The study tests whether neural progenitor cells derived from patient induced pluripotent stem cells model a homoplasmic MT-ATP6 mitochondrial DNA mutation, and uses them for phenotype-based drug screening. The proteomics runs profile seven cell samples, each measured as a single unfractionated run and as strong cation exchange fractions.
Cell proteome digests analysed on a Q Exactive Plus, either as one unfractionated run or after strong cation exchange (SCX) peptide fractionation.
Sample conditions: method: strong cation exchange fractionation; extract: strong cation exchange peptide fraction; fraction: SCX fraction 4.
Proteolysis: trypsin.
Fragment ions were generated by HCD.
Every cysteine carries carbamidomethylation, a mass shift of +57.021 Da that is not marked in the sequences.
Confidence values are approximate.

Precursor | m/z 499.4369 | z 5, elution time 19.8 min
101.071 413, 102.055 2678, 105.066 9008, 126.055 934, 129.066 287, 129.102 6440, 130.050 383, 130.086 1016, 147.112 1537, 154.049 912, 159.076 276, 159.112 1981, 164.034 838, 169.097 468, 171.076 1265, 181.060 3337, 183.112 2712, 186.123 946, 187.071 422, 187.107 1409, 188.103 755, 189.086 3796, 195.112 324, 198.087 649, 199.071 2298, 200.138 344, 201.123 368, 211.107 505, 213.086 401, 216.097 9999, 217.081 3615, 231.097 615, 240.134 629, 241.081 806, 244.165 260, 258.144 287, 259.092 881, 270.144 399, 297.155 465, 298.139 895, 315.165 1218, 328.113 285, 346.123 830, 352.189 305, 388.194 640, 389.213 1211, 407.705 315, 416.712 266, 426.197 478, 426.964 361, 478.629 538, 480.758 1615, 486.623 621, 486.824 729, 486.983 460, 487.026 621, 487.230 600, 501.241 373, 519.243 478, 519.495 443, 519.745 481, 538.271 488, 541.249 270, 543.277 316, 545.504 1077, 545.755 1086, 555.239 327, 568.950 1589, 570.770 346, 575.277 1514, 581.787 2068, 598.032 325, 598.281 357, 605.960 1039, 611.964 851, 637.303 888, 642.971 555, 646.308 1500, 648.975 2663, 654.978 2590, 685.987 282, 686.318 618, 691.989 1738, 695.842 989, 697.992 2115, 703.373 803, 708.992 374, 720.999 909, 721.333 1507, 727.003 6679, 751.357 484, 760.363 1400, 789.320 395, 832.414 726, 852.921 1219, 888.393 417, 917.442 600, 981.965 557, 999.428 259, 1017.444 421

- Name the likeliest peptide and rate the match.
  SQVSEEEGKEVESDKEKGEGGQK
Confidence: 0.99

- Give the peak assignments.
  101.071: imm(Q)
102.055: imm(E)
129.102: y1-H2O
130.086: y1-NH3
147.112: y1
159.076: int(EG-CO)
159.112: int(VS-CO)
169.097: int(VS-H2O)
186.123: int(GK)
187.071: int(EG)
187.107: int(VS)
188.103: a2
189.086: int(SE-CO)
195.112: y4 2+
198.087: b2-H2O
199.071: b2-NH3
216.097: b2
217.081: int(SE)
231.097: int(EE-CO)
241.081: int(EE-H2O)
258.144: y2-NH3
259.092: int(EE)
297.155: b3-H2O
298.139: b3-NH3
315.165: b3
328.113: int(SEE-H2O)
346.123: int(SEE)
352.189: y7 2+
388.194: y11 3+
389.213: y4
407.705: y8-H2O 2+
416.712: y8 2+
480.758: y9 2+
538.271: y10 2+
568.950: y16 3+
575.277: y6
581.787: y11 2+
611.964: y17 3+
637.303: y12-H2O 2+
646.308: y12 2+
654.978: y18 3+
695.842: y13 2+
697.992: y19 3+
703.373: y7
721.333: b20 3+
727.003: y20 3+
751.357: y14-H2O 2+
760.363: y14 2+
789.320: b7
832.414: y8
852.921: y16 2+
917.442: y17 2+
981.965: y18 2+

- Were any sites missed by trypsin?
  3 missed: after K9, K15 and K17.